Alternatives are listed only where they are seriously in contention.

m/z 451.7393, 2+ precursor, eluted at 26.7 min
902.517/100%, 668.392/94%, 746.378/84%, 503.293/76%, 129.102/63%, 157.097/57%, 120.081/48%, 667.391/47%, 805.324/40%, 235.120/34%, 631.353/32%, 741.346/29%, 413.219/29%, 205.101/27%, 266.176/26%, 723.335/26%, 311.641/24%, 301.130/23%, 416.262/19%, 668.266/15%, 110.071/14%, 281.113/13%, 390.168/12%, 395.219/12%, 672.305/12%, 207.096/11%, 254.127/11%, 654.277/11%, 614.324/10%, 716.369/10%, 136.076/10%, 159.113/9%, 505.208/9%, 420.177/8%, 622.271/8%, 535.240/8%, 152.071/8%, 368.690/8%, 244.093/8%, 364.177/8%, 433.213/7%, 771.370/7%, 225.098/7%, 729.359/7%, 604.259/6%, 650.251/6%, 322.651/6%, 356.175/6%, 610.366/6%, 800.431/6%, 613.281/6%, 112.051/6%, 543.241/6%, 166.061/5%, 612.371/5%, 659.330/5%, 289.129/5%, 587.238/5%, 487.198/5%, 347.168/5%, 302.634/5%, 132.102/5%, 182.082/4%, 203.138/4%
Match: GVDQSGRAL
Confidence: almost certain
Monoisotopic mass: 901.4617 Da
Intensity explained: 30%
Cleavages seen: 6 of 8
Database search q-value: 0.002
Protein's organism: Homo sapiens
Residues whose order the peaks leave open: G1-V2, G6-R7
Assignments:
746.38: y7
503.29: y5
129.10: a2
157.10: b2
631.35: y6
416.26: y4
614.32: y6-NH3
771.37: b8
729.36: y7-NH3
132.10: y1
203.14: y2

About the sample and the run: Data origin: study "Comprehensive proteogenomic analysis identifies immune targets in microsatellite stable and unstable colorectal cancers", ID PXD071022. The biological source of the sample is Homo sapiens. Conditions of this sample: material: primary tumor tissue (colon); clinical group: colorectal adenocarcinoma; extract: HLA class I peptides (W6/32 immunoprecipitation). The peptides under study were measured in the absence of a protease digestion step. Recorded on Orbitrap Ascend.